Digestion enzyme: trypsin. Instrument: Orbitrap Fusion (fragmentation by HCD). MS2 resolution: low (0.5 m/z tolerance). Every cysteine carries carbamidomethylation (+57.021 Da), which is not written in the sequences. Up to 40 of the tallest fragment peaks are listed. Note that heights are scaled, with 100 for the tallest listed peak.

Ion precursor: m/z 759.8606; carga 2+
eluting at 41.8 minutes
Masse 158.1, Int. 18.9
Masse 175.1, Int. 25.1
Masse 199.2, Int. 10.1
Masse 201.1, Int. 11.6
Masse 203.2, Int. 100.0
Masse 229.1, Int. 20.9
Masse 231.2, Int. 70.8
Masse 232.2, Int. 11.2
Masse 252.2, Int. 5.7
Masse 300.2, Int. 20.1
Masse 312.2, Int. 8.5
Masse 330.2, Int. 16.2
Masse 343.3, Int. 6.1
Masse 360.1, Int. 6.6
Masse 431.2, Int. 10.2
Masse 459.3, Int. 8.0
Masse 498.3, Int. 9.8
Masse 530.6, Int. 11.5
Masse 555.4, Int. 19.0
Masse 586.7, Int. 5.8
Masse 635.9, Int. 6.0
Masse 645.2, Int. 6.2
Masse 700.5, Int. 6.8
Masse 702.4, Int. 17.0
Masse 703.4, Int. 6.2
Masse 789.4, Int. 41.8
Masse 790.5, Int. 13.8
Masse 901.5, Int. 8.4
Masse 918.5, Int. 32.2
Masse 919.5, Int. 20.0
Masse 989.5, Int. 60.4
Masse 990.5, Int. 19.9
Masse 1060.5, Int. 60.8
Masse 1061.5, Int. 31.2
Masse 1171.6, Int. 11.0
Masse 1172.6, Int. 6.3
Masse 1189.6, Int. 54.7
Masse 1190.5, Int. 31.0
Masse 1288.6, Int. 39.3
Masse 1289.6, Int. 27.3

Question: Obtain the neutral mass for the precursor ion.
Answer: By the relation M = (m/z − 1.00728) × 2, M is 1517.707 Da.

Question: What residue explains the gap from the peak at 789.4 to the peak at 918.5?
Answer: It works out to 129.1, which fits glutamate (E) (residue mass 129.0).

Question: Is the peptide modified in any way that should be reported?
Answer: Negative.

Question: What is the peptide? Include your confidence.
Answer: MVVEAAESFGWHR (99%)

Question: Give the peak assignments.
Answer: 158.1 (y1-NH3), 175.1 (y1), 203.2 (a2), 231.2 (b2), 312.2 (y2 or b3-H2O), 330.2 (b3), 431.2 (a4), 459.3 (b4), 498.3 (y3), 555.4 (y4), 635.9 (y11-H2O^2), 645.2 (y11^2), 702.4 (y5), 703.4 (y5 M+1), 789.4 (y6), 790.5 (y6 M+1), 901.5 (y7-NH3), 918.5 (y7), 919.5 (y7 M+1), 989.5 (y8), 990.5 (y8 M+1), 1060.5 (y9), 1061.5 (y9 M+1), 1171.6 (y10-H2O), 1189.6 (y10), 1190.5 (y10 M+1), 1288.6 (y11), 1289.6 (y11 M+1)

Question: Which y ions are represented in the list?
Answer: y1, y3, y4, y5, y6, y7, y8, y9, y10 and y11.

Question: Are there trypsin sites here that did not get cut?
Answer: There are none.